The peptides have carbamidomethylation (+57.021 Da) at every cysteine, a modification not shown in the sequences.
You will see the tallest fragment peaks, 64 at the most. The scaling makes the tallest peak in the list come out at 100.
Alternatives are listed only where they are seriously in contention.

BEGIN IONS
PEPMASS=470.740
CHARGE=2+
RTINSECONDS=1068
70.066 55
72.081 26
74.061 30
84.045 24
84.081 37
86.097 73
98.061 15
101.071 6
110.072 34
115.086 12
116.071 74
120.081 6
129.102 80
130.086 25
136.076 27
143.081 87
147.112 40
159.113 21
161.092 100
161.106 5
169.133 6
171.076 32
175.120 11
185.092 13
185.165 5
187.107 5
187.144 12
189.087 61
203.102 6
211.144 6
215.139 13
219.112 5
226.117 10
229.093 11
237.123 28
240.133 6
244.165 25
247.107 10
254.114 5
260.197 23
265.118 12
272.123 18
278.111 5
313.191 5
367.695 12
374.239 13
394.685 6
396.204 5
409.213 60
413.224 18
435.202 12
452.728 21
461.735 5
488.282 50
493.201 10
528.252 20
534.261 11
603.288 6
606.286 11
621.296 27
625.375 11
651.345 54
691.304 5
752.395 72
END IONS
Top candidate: STTYNNLK, 0.99
Modifications: none
Backbone bonds with an ion: 6 of 7
Residues whose order the peaks leave open: S1-T2
Assignments:
161.092 → a2
129.102 → y1-H2O
86.097 → imm. L/I
752.395 → y6
189.087 → b2
651.345 → y5
488.282 → y4
147.112 → y1
84.081 → imm. K-NH3
171.076 → b2-H2O
74.061 → imm. T
136.076 → imm. Y
130.086 → y1-NH3
260.197 → y2
272.123 → b3-H2O
374.239 → y3
367.695 → y6-H2O²⁺
493.201 → internal TYNN
461.735 → p-H2O²⁺

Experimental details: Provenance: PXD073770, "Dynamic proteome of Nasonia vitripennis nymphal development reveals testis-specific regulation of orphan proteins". Taxonomy: Nasonia vitripennis. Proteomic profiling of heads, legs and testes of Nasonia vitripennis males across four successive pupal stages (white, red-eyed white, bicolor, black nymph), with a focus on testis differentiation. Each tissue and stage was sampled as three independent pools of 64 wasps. Enzyme: trypsin. The mass spectrometer was Q Exactive HF.